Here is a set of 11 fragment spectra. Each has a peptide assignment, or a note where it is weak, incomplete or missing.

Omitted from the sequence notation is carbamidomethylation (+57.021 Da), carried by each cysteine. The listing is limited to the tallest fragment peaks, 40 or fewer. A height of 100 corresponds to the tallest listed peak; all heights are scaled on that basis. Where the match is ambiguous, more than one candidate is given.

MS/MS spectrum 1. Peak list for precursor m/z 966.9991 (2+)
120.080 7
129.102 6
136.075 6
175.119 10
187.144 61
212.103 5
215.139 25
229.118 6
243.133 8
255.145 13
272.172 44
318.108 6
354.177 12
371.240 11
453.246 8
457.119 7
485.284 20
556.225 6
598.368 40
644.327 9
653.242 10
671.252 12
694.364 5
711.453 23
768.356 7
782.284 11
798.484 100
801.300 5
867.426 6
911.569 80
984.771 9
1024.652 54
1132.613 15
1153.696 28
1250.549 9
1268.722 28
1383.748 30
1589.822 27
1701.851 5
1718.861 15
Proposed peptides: none found
Precursor neutral mass: 1931.984 Da

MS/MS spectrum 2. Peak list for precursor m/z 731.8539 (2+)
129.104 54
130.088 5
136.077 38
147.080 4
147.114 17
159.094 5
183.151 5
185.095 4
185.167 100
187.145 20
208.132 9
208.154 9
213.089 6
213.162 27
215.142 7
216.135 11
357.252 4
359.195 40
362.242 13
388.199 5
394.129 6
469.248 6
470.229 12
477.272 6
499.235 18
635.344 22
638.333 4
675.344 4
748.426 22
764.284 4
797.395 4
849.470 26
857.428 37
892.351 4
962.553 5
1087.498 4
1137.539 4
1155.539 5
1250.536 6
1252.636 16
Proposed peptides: no peptide assigned
Precursor neutral mass: 1461.693 Da

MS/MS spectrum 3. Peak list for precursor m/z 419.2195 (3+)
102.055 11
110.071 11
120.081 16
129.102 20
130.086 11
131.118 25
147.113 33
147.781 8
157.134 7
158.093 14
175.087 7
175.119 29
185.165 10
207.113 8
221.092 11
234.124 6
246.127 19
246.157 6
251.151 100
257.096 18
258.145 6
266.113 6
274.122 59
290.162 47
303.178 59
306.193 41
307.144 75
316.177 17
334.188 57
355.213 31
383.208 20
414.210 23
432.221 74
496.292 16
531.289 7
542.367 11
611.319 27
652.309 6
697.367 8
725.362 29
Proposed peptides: unassigned
Precursor neutral mass: 1254.637 Da

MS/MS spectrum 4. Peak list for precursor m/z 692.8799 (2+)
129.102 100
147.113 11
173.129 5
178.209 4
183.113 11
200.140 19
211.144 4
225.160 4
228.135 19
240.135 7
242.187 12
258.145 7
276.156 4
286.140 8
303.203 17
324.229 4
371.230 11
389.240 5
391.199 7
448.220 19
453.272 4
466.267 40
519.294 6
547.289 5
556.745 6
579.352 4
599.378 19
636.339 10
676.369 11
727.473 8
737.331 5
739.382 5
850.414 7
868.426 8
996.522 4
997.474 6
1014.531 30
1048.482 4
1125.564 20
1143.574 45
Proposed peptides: unassigned
Precursor neutral mass: 1383.745 Da

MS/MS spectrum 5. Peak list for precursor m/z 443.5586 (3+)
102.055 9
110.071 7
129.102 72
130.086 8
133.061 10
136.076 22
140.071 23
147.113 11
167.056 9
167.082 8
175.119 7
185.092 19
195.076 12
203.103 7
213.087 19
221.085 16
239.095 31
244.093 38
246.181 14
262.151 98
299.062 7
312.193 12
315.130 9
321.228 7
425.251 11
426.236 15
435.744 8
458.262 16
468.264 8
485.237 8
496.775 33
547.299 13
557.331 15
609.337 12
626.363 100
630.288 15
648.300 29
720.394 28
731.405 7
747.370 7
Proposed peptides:
#1 T(ph)VSRPVTFVSR - toss-up
#2 TVS(ph)RPVTFVSR - toss-up
The site of the modification is ambiguous.
Precursor neutral mass: 1327.654 Da
Peak labels for the leading candidate: y1 at 175.119 | y2 at 262.151 | y5 at 609.337 | b4-H3PO4 at 426.236 | b8-H3PO4^2+ at 435.744

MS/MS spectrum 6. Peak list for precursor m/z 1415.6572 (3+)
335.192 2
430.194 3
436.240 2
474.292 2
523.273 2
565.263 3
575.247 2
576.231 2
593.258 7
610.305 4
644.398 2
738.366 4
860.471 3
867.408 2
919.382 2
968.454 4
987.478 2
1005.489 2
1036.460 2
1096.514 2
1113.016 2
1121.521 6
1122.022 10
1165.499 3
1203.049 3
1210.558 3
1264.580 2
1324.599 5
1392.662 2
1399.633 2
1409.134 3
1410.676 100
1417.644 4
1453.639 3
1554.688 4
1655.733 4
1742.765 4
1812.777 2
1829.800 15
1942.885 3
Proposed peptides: no confident match
Precursor neutral mass: 4243.950 Da

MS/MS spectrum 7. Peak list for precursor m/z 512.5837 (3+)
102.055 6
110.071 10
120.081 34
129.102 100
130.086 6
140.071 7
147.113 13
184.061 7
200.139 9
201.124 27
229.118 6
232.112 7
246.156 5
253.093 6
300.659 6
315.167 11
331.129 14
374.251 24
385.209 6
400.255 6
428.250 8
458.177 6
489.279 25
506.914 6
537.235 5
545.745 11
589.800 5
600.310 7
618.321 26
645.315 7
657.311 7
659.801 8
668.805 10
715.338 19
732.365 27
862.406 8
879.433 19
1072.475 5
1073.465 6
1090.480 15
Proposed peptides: not identified
Precursor neutral mass: 1534.729 Da

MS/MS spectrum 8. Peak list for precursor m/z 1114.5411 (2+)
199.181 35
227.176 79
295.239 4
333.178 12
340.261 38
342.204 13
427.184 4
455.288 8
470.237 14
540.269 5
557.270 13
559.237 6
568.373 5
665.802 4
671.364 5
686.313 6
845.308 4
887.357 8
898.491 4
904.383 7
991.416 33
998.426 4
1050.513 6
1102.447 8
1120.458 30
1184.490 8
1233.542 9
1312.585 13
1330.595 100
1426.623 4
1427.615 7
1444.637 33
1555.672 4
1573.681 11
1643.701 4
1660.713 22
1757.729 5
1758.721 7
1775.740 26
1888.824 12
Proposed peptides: not identified
Precursor neutral mass: 2227.068 Da

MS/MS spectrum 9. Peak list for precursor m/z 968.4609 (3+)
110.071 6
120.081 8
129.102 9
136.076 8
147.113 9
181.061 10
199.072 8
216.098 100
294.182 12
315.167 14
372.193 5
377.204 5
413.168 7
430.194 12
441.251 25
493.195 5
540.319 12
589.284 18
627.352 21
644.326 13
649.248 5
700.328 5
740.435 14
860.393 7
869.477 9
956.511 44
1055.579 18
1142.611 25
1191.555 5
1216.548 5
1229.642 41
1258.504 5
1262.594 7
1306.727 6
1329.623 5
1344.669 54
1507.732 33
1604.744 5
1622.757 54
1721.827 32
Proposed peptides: unknown
Precursor neutral mass: 2902.361 Da

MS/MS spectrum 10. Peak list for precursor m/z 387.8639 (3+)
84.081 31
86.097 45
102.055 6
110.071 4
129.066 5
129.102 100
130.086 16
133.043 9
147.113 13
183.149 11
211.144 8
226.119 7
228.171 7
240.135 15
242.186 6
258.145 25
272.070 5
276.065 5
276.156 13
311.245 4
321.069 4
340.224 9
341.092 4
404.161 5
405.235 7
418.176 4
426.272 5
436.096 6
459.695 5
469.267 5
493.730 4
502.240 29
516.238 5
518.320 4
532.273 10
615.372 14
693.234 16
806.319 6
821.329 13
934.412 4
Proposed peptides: no peptide assigned
Precursor neutral mass: 1160.570 Da

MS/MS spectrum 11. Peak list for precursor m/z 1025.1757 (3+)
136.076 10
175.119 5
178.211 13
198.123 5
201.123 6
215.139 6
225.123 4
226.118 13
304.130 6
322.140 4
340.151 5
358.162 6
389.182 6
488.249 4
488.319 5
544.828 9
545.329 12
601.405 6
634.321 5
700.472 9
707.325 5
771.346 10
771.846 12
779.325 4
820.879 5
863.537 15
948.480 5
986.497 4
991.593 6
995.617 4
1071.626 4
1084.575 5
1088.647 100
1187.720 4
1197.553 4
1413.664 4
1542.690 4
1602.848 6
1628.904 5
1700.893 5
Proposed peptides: unknown
Precursor neutral mass: 3072.505 Da

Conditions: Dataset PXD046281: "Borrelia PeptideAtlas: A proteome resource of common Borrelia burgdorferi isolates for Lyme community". Source organism: Borreliella burgdorferi.